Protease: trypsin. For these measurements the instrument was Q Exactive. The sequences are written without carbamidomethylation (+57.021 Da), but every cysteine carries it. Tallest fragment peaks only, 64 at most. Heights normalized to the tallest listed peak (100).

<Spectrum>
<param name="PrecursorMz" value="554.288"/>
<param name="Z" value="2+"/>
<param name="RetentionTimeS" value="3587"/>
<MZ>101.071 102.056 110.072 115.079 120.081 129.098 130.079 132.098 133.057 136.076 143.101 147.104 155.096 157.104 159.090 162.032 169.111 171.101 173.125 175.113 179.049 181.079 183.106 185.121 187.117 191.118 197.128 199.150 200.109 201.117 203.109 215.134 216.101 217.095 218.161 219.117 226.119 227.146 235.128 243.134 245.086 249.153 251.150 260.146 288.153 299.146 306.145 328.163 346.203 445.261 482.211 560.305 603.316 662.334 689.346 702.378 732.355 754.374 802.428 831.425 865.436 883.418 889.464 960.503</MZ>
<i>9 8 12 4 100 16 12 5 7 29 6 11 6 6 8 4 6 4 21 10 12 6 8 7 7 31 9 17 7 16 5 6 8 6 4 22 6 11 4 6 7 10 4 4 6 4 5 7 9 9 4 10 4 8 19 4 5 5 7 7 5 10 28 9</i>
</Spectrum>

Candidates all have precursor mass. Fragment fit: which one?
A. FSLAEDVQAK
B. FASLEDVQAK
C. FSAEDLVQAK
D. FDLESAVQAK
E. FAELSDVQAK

FASLEDVQAK (B).

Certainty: very strong
Peak assignments:
- 560.305: y5
- 689.346: y6
- 802.428: y7
- 889.464: y8
- 960.503: y9
- 219.117: b2
- 306.145: b3
- 191.118: a2
- 101.071: Imm-Q
- 102.056: Imm-E
- 120.081: Imm-F